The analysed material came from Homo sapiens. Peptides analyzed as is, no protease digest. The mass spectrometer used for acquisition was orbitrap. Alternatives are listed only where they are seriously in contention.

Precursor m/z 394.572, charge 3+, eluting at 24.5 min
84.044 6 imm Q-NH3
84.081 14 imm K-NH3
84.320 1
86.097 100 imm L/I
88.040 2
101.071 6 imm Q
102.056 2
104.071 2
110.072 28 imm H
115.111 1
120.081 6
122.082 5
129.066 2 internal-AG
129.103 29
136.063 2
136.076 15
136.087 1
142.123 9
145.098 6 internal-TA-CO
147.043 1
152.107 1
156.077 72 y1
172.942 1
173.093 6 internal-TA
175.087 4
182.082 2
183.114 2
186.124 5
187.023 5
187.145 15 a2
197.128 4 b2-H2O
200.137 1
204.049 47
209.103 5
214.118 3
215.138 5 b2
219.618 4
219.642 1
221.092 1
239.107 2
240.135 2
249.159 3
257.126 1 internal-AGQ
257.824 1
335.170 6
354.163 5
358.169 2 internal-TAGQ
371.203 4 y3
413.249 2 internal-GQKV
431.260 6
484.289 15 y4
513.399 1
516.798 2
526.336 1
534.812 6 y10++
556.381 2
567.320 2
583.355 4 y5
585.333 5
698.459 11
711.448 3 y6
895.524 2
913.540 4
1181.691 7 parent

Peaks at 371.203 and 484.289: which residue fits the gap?
The spacing comes out at 113.086. That corresponds to leucine or isoleucine (L/I), residue mass 113.084.

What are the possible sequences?
ITAGQKVISKH (prob. 0.99)

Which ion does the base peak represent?
m/z 86.097 is identified as imm L/I, representing the immonium ion of leucine or isoleucine.

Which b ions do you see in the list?
b2.

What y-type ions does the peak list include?
y1, y3, y4, y5, y6 and y10.